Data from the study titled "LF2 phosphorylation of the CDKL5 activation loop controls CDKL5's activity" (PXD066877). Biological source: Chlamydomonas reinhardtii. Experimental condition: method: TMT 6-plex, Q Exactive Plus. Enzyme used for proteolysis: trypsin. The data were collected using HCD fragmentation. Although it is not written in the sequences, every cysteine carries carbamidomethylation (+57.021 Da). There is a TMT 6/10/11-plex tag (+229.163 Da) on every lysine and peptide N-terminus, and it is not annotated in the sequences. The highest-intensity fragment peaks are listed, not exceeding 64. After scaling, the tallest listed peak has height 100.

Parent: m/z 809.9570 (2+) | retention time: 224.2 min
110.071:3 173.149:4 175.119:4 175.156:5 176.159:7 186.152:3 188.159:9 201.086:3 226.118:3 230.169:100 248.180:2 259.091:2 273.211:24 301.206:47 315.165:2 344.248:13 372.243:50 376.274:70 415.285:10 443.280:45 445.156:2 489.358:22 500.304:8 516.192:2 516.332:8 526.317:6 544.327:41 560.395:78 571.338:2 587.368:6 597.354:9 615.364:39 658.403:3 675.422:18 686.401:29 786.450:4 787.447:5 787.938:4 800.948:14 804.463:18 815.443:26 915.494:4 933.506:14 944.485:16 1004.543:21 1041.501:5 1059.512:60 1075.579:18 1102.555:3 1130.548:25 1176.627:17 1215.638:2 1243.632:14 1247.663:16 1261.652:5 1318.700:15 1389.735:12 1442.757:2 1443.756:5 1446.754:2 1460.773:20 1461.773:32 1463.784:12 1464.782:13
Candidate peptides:
1) AAATAAEEDALK | secure
Modifications: only the fixed ones | Chemical formula: C64[13C]8H121N15[15N]2O24 | Monoisotopic mass: 1617.8979 Da | Precursor mass error: +0.9 ppm | Explained intensity: 85% | Cleavages seen: 11 of 11 | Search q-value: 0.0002 | Protein: Cilia- and flagella-associated protein 36 (CHLRE_09g395250v5, A0A2K3DD80) | Residues: 132-143
Peak identities: 201.09 int AE, 230.17 cleaved tag, 259.09 int EE, 273.21 a1, 301.21 b1, 315.17 int AATA, 344.25 a2, 372.24 b2, 376.27 y1, 415.29 a3, 443.28 b3, 445.16 int AEED, 489.36 y2, 516.33 a4, 526.32 b4-H2O, 544.33 b4, 560.40 y3, 587.37 a5, 597.35 b5-H2O, 615.36 b5, 658.40 a6, 675.42 y4, 686.40 b6, 786.45 y5-H2O, 787.45 a7, 800.95 parent-H2O 2+, 804.46 y5, 815.44 b7, 915.49 y6-H2O, 933.51 y6, 944.49 b8, 1004.54 y7, 1041.50 b9-H2O, 1059.51 b9, 1075.58 y8, 1102.56 a10, 1130.55 b10, 1176.63 y9, 1215.64 a11, 1243.63 b11, 1247.66 y10, 1318.70 y11